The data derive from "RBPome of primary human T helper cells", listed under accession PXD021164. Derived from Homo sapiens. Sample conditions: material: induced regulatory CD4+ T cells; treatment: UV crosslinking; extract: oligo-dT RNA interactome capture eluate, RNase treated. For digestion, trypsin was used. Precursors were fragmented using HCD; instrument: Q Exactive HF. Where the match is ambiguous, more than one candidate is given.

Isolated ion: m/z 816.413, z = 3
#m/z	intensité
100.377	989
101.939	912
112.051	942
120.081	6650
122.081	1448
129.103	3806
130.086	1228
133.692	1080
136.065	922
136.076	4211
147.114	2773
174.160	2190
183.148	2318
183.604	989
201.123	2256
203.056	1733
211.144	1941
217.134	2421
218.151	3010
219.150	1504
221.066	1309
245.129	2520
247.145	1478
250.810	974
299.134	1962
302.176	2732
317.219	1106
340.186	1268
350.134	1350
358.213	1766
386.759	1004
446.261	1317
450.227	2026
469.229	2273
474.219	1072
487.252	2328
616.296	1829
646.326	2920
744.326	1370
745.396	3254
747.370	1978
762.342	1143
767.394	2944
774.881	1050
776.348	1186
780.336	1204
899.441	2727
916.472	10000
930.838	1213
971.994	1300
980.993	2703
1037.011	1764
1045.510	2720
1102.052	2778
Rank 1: FPLEEPGPRPLPW[+31.9898]PPGSDEVAK (35%)
Fragment matches: 120.08 immonium F, 129.10 y1-18, 130.09 y1-17, 147.11 y1, 183.15 int. PL-28, 201.12 y2-17, 211.14 int. PL, 217.13 a2, 218.15 y2, 245.13 b2, 317.22 y3, 340.19 int. PLE, 358.21 b3, 446.26 y4, 450.23 y9^2+, 469.23 int. PLEE, 487.25 b4, 616.30 b5, 767.39 y21^3+, 899.44 y9, 916.47 y17^2+, 971.99 y18-18^2+, 980.99 y18^2+, 1037.01 y19-17^2+, 1045.51 y19^2+, 1102.05 y20^2+